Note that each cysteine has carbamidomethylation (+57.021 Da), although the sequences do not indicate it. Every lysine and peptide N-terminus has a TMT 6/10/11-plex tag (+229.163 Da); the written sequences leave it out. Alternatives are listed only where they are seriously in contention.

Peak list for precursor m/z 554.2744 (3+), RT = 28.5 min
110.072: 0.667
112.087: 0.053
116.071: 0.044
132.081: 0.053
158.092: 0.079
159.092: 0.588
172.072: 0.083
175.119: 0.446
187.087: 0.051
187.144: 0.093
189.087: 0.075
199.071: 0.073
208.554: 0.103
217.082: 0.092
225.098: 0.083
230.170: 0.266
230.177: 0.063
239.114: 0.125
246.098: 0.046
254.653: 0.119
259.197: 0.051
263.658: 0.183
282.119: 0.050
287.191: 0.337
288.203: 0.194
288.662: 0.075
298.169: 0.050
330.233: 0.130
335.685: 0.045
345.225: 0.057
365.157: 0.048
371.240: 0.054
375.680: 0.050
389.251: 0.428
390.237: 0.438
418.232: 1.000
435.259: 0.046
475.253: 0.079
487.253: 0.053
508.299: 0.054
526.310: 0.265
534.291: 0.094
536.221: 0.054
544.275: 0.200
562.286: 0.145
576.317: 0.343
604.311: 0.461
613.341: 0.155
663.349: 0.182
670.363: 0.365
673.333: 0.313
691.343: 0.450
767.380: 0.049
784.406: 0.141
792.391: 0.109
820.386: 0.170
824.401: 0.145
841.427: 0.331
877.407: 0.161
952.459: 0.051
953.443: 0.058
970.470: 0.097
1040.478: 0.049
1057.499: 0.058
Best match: GMWSEGNGSHTIR - high
Modifications: only the fixed ones; Calculated monoisotopic mass: 1659.7990 Da; Share of listed intensity explained: 87%; Cleavages seen: 12 of 12; Protein: Staphylococcal nuclease domain-containing protein 1 (SND1, Q7KZF4); Protein's organism: Homo sapiens; Observed mass: 1659.801 Da
Assigned peaks:
ion	m/z
b2	418.232
imm. H	110.072
imm. W	159.092
b3	604.311
b4	691.343
y1	175.119
a2	390.237
y3	389.251
y6	670.363
a3	576.317
b1	287.191
y8	841.427
b4-H2O	673.333
intact tag	230.170
y4	526.310
y2	288.203
y4 2+	263.658
a4	663.349
b5	820.386
b6	877.407
y5	613.341
y8-NH3	824.401
y7	784.406
int. HT	239.114
y4-H2O 2+	254.653
a5	792.391
y9	970.470
int. SE	217.082
int. GN	172.072
int. SH	225.098
y1-NH3	158.092
int. SE-CO	189.087
int. SE-H2O	199.071
y10	1057.499
y9-NH3	953.443
y4-H2O	508.299
y3-H2O	371.240
imm. R-NH3	112.087
a1	259.197
y9-H2O	952.459
y5-H2O 2+	298.169
int. GSH	282.119
y7-NH3	767.380
y10-NH3	1040.478
y6 2+	335.685

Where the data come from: Organism(s): Homo sapiens. Conditions of this sample: run type: fraction series; material: cells; fraction: 7. Peptides were produced with trypsin as the protease. Data were collected with HCD fragmentation on Q Exactive HF.